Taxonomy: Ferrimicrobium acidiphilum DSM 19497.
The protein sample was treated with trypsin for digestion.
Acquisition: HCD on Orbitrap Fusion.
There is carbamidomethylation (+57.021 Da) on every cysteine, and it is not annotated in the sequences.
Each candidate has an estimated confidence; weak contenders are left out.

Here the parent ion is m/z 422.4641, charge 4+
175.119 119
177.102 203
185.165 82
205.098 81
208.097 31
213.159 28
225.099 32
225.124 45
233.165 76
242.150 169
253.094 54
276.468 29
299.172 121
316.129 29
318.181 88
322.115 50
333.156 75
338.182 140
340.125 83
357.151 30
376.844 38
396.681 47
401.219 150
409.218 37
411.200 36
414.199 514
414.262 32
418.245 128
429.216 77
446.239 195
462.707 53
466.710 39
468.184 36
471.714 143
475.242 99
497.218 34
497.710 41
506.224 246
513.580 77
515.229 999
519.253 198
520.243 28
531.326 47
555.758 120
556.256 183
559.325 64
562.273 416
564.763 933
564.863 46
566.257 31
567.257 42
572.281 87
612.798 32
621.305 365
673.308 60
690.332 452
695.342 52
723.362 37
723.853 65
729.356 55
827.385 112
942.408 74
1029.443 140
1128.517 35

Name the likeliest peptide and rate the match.
IQGFIVSDHQSHYR
P(correct): 99%

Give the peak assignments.
y1 at 175.12, y2 at 338.18, y3 at 475.24, y4 at 562.27, y5 at 690.33, y6 at 827.39, y6++ at 414.20, y6+++ at 276.47, y7++ at 471.71, y8 at 1029.44, y8++ at 515.23, y9 at 1128.52, y9++ at 564.76, y9+++ at 376.84, y10++ at 621.31, b2 at 242.15, b3 at 299.17, b4 at 446.24, b5 at 559.33, y5-NH3 at 673.31, y7-H2O++ at 462.71, y8-H2O++ at 506.22, y9-H2O++ at 555.76, b2-NH3 at 225.12, b4-NH3 at 429.22, a4 at 418.25, a5 at 531.33, internal-GF-CO at 177.10, internal-IV-CO at 185.17, internal-GF at 205.10, internal-IV at 213.16, internal-SH at 225.10, internal-DH at 253.09, internal-GFI at 318.18, internal-SDH-H2O at 322.12, internal-QGF at 333.16, internal-SDH at 340.13, internal-SDHQ at 468.18

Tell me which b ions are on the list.
b2, b3, b4 and b5.

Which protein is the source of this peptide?
Putative NADP-dependent oxidoreductase YfmJ (yfmJ, A0A0D8FYT8), residues 270 to 283.

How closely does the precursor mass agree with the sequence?
The mass error is -0.1 ppm, as the calculated m/z is 422.4641.

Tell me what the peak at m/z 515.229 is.
At m/z 515.229 the ion is y8++, which denotes the last 8 residues (SDHQSHYR), charge 2+.